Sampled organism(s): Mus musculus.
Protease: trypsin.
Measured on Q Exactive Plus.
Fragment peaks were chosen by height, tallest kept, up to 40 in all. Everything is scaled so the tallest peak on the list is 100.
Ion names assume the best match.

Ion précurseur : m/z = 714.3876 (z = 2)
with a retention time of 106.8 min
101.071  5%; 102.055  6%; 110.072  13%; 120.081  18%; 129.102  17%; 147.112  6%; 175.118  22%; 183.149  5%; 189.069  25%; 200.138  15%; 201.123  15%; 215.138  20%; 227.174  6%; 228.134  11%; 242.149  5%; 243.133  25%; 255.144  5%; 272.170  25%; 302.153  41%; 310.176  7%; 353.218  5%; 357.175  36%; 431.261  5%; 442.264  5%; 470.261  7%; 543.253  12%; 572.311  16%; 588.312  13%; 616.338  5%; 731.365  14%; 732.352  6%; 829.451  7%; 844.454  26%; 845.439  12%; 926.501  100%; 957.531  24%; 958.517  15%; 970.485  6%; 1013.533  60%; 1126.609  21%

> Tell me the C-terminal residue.
R = arginine.

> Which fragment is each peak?
y1 = 175.118, b2 = 189.069, int. LS = 201.123, int. LL = 227.174, int. GIG = 228.134, y2-NH3 = 255.144, y2 = 272.170, b3 = 302.153, y6 = 572.311, y9 = 829.451, y10 = 926.501, y11 = 1013.533, y12 = 1126.609

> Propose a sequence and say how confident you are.
1. MGLLSPSGIGGVSPR (99%)

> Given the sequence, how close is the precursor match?
Calculated m/z 714.3874 implies an error of +0.3 ppm.